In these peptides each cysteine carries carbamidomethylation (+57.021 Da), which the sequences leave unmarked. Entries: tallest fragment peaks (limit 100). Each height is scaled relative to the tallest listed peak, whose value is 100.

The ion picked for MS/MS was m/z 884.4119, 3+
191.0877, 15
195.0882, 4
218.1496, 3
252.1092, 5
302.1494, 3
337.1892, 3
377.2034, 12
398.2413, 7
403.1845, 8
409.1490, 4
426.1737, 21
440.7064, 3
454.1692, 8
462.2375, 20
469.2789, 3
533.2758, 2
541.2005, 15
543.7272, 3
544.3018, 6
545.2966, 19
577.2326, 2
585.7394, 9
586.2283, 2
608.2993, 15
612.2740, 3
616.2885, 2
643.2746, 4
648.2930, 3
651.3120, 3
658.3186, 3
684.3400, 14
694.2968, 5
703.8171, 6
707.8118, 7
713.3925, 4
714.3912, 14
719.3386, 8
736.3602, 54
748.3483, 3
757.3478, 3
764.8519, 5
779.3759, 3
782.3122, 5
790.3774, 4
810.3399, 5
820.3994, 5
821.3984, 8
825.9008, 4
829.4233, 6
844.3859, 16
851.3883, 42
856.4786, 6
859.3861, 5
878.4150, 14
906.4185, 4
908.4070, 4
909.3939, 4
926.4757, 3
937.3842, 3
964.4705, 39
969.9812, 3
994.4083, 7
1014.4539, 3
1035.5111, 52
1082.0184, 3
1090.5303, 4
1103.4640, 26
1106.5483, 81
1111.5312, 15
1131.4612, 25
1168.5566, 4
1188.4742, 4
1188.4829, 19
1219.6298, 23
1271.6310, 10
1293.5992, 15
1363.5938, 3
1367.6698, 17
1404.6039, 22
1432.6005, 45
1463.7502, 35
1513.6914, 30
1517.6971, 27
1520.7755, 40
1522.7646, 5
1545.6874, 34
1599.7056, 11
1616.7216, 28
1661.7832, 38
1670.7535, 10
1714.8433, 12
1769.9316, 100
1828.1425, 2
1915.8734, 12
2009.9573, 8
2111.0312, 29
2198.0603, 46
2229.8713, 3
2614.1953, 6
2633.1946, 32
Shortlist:
1. SDNHSTASHGHGPFIAAIDQGTTSSR [99%]
Chemical formula: C109H167N37O41
Calculated mass: 2650.2120 Da
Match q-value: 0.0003
Taxon: Streptomyces rimosus
Measured neutral mass: 2650.214 Da
Annotation: 1106.55 (y11); 736.36 (y7); 1035.51 (y10); 2198.06 (y22); 1432.60 (b14); 851.39 (y8); 1520.78 (y15); 964.47 (y9); 1463.75 (y14); 1545.69 (b15); 2111.03 (y21); 1616.72 (b16); 1517.70 (a15); 1103.46 (a11); 1131.46 (b11); 1219.63 (y12); 1404.60 (a14); 426.17 (a4); 844.39 (b17(2+)); 608.30 (y6); 541.20 (b5); 878.42 (p-18(3+)); 1915.87 (b19); 1714.84 (y17); 1599.71 (b16-17); 1670.75 (b17-17); 585.74 (b12-18(2+)); 719.34 (y7-17); 454.17 (b4); 994.41 (b10); 829.42 (y16(2+)); 252.11 (int NH); 782.31 (b8-18); 1188.47 (b12); 195.09 (int HG); 1090.53 (y22-18(2+)); 643.27 (b13(2+)); 302.15 (int GPF); 969.98 (y19(2+)); 937.38 (b9); 586.23 (b12-17(2+)); 533.28 (y5-18)

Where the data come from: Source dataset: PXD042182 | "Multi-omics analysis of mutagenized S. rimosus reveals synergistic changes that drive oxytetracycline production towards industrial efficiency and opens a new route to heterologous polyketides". Material from Streptomyces rimosus subsp. rimosus was analysed. Experimental condition: material: cells. Proteolysis was carried out with trypsin. The spectra were recorded on Q Exactive HF. The peak lists were processed by MaxQuant, which moves fragments of known charge to their 1+ m/z.